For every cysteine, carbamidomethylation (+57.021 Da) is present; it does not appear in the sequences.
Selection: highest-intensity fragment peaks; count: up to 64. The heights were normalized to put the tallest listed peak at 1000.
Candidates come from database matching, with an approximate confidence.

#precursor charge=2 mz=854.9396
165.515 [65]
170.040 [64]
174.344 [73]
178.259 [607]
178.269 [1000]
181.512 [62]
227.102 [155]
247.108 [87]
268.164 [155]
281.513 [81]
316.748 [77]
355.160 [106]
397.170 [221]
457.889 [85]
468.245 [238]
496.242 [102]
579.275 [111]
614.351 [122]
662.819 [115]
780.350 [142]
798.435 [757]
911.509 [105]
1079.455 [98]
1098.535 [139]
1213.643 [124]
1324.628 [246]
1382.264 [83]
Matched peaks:
  614.351 y5
  798.435 y7
  911.509 y8
  1213.643 y11
  397.170 b4
  496.242 b5
  579.275 b6-H2O
  780.350 b8-H2O
  468.245 a5
  355.160 internal PEQ
Rank 1: (pyro)-QLDGVTNSLPSPEQLK, 0.90
Modified residues: cyclisation to pyroglutamate on the N-terminus; Formula: C74H121N19O27; Mass error: -1.9 ppm; Share of listed intensity explained: 39%; Bonds covered: 5 of 15; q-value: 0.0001; From protein: Phosphoinositide phospholipase C (PLCD1, A0A8I5NU14); Protein positions: 438-453

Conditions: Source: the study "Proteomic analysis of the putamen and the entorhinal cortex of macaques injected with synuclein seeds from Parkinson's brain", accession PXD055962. Conditions of this sample: organism: Papio (baboon). Digestion protease: trypsin. Spectra were acquired by HCD fragmentation; the instrument was Orbitrap Fusion Lumos.